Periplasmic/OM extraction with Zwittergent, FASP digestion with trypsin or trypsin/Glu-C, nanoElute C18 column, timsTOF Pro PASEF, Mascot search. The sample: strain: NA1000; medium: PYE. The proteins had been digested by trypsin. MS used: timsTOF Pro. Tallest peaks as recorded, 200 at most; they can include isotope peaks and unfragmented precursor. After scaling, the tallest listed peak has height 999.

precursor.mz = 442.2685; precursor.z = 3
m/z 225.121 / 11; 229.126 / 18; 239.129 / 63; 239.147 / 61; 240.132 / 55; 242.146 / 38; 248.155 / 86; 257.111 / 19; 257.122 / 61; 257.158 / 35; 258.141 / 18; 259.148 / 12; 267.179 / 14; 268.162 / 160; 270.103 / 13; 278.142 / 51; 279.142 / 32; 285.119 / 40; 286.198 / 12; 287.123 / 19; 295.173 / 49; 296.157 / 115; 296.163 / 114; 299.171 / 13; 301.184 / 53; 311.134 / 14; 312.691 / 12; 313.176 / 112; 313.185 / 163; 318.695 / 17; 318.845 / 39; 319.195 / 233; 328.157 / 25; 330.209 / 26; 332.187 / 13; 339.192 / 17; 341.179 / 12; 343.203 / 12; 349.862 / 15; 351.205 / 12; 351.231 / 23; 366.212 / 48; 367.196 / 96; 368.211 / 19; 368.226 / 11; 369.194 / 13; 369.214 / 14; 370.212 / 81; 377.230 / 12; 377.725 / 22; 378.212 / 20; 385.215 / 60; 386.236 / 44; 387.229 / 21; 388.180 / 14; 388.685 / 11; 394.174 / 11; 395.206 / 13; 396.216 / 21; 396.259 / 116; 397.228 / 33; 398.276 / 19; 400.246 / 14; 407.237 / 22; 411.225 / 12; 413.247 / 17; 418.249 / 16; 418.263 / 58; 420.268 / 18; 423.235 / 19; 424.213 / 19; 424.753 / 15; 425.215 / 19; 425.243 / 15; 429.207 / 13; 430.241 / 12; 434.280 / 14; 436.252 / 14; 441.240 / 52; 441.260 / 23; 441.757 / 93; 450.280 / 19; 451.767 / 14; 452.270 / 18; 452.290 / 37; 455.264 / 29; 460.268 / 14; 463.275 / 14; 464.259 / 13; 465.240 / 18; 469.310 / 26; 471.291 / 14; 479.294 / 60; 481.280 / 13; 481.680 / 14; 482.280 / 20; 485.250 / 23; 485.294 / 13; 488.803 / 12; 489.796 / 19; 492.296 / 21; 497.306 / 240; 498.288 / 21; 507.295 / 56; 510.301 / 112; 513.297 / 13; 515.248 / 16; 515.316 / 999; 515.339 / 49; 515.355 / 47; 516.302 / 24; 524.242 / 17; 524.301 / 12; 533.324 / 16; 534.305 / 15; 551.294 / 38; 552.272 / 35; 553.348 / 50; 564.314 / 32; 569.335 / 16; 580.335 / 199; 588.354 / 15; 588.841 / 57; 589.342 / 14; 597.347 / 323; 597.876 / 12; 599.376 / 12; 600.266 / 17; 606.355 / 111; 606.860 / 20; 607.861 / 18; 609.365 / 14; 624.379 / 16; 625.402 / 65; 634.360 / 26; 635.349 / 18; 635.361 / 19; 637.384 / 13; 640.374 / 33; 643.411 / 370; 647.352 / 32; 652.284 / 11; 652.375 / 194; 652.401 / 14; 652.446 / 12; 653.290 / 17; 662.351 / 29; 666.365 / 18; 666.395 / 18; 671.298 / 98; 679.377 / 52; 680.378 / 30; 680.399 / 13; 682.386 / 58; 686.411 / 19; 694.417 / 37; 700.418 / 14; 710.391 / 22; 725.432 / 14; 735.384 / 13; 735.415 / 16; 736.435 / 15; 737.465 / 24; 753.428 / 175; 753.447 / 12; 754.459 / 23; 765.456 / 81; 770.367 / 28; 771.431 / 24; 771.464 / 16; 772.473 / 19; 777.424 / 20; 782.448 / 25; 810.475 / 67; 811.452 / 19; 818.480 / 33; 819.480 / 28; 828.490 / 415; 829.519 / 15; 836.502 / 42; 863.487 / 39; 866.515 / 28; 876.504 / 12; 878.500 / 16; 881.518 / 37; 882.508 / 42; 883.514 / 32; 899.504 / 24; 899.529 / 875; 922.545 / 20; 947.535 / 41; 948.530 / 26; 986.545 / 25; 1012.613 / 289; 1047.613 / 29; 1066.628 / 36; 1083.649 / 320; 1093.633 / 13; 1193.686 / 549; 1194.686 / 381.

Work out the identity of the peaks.
225.121: b2-NH3
242.146: b2
248.155: y2
257.122: int AGQ
257.158: int QK
268.162: int PVA
295.173: b3-H2O
296.163: b3-NH3
301.184: y3-H2O
313.185: b3
319.195: y3
369.214: int PVAT
377.230: y7-H2O++
377.725: y7-NH3++
385.215: int AGQK
386.236: y7++
396.259: int KPVA
397.228: b8-NH3++
418.263: y4
469.310: a5
479.294: b5-H2O
497.306: b5
498.288: y5-NH3
515.316: y5
533.324: y11-H2O++
597.347: y12-H2O++
606.355: y12++
606.860: y12++ M+1
625.402: y6-H2O
643.411: y6
682.386: b7
753.447: y7-H2O
771.464: y7
810.475: b8
811.452: y8-NH3
828.490: y8
881.518: y9-H2O
882.508: y9-NH3
883.514: y9-NH3 M+1
899.529: y9
1012.613: y10
1066.628: y11-NH3
1083.649: y11
1193.686: y12-H2O
1194.686: y12-H2O M+1

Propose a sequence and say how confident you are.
{"LQAIAGQKPVATK": "secure, 99%"}

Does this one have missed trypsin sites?
Zero.

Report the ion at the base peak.
m/z 515.316 is labelled y5, which refers to the last 5 residues (PVATK), charge 1+.